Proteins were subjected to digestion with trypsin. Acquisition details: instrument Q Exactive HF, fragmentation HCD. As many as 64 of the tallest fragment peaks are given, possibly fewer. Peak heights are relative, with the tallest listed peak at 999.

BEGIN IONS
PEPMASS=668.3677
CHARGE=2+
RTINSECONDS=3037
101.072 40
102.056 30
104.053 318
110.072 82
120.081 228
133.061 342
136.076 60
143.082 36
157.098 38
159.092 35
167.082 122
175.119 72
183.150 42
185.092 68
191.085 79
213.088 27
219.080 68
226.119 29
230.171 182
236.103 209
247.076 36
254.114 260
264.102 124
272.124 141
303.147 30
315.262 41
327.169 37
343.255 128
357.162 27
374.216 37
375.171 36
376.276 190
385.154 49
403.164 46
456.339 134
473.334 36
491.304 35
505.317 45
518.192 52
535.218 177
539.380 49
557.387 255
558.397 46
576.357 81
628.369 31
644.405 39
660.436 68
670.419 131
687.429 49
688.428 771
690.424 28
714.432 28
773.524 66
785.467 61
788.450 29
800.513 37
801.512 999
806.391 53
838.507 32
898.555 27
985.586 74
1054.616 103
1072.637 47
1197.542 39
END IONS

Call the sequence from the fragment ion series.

The 2+ precursor at m/z 668.3677 corresponds to a neutral mass of 1334.721 Da.

y series read C-terminus first; origin at water plus a proton (19.018):
y1 133.061: +114.043 = N
y2 264.102: +131.041 = M
y? 535.218: +271.116 = a gap that could be D + R
MH+ - last y ion: 800.51 = a stretch of undetermined residues

b series (read from the N-terminus; start 1.007, a proton):
b1 343.255: +342.248 = L/I with the terminal +229.16
b2 456.339: +113.084 = L/I
b3 557.387: +101.048 = T
b4 688.428: +131.041 = M
b5 801.512: +113.084 = L/I
b? 1072.637: +271.125 = a gap that could be D + R
Delta (MH+ - H2O - last b): 245.08 = a gap that could be M + N

Sequence with mass gaps: (tmt)-LLTML[271.125]MN. Mass does not tell L from I, so L stands for either.

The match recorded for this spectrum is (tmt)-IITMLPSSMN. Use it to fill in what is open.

271.125 = PSS (calculated 271.117)
Calculated mass 1334.714 Da; observed 1334.721 Da.

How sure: 99%
Matched peaks: 133.061 is y1 +N | 264.102 is y2 +M | 535.218 is y5 +PSS | 343.255 is b1 +(tmt)-I | 456.339 is b2 +I | 557.387 is b3 +T | 688.428 is b4 +M | 801.512 is b5 +L | 1072.637 is b8 +PSS | 247.076 is y2-NH3 | 518.192 is y5-NH3 | 539.380 is b3-H2O | 670.419 is b4-H2O | 1054.616 is b8-H2O | 315.262 is a1 | 660.436 is a4 | 157.098 is int. PS-CO | 167.082 is int. PS-H2O | 185.092 is int. PS | 191.085 is int. SM-CO | 219.080 is int. SM | 254.114 is int. PSS-H2O | 272.124 is int. PSS | 403.164 is int. PSSM | 104.053 is M immonium | 230.171 is intact tag